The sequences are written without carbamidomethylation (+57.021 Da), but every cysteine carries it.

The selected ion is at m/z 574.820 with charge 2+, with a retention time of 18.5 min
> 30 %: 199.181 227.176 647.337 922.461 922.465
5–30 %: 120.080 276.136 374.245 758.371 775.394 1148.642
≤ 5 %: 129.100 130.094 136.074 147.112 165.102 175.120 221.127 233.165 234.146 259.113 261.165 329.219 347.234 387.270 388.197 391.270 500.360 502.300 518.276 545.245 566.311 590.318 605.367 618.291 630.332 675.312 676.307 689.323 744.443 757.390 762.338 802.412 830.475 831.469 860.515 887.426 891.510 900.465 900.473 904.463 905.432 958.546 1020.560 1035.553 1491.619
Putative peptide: LIFQGQDLSK [0.99]
Modifications: none
Formula: C52H85N13O16
Calculated mass: 1147.6237 Da
Cleavages seen: 8 of 9
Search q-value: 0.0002
Order taken from the database: Q6-D7
Assigned peaks: y1 147.11; y2 234.15; y3 347.23; y5 590.32; y6 647.34; y7 775.39; y7^2 388.20; y8 922.46; y9 1035.55; y9^2 518.28; b2 227.18; b3 374.25; b4 502.30; b7 802.41; y3-18 329.22; y7-18 757.39; y7-17 758.37; y8-18 904.46; y8-17 905.43; a2 199.18; parent-17^2 566.31; internal FQ 276.14; imm(F) 120.08

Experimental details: Conditions of this sample: organism: Schwanniomyces etchellsii; strain: CECT 11406; material: yeast cells. Protein cleavage by trypsin. What were the spectra measured on? TripleTOF 6600+.